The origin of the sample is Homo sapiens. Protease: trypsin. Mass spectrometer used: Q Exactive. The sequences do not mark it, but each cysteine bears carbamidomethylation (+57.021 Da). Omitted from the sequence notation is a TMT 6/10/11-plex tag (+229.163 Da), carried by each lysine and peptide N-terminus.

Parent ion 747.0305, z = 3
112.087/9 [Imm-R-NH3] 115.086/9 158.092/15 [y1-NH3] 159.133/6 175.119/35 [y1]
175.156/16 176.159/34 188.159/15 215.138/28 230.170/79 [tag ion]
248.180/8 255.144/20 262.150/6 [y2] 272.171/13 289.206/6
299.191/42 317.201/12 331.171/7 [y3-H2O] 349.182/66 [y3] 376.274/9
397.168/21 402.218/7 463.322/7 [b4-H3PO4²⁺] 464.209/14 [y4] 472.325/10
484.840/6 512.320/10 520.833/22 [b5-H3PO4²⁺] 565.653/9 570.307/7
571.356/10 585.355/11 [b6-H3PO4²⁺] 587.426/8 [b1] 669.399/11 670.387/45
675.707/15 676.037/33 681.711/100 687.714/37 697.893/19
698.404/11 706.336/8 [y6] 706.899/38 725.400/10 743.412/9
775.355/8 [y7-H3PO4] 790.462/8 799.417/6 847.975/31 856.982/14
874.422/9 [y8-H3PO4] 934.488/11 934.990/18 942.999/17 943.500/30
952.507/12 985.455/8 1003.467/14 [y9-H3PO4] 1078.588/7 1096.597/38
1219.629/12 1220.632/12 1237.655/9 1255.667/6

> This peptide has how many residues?
14 residues long.

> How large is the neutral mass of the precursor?
Using (m/z − 1.00728) × 3, the mass is 2238.070 Da.

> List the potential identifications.
KIS(+79.97)RDEVS(+79.97)LEDSSR
Confidence in the match: very high

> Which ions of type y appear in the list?
y1, y2, y3, y4 and y6.